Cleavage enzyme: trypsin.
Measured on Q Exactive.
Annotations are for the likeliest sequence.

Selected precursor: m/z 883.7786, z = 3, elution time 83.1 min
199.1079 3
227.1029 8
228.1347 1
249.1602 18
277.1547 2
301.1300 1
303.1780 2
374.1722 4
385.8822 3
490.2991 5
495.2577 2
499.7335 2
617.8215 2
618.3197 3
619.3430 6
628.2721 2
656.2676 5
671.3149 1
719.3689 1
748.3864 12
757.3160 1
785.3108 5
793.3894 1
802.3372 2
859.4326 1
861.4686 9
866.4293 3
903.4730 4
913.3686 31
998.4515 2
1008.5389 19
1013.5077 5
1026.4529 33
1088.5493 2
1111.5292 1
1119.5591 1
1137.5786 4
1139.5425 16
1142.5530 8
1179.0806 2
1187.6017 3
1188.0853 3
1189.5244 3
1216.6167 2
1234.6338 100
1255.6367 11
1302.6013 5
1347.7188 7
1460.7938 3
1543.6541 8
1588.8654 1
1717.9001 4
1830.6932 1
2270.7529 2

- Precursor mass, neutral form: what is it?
  It is 2648.314 Da, since (m/z − 1.00728) × 3 gives that value.

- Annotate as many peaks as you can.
  y4 = 490.30 | y5 = 619.34 | y6 = 748.39 | y7 = 861.47 | y8 = 1008.54 | y9 = 1137.58 | y10 = 1234.63 | y10²⁺ = 617.82 | y11 = 1347.72 | y12 = 1460.79 | y13 = 1588.87 | y14 = 1717.90 | b2 = 277.15 | b9 = 1189.52 | b10 = 1302.60 | y10-H2O = 1216.62 | a2 = 249.16 | internal PE-CO = 199.11 | internal PE = 227.10 | internal YH = 301.13 | internal PEF = 374.17 | internal PEEYH = 656.27 | internal PEEYHE = 785.31

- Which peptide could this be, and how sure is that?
  YIPEEYHEQLIPEFLEELTTR
Posterior probability: 0.99

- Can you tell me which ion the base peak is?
  The peak at m/z 1234.6338 is the ion y10, which here means the last 10 residues (PEFLEELTTR), charge 1+.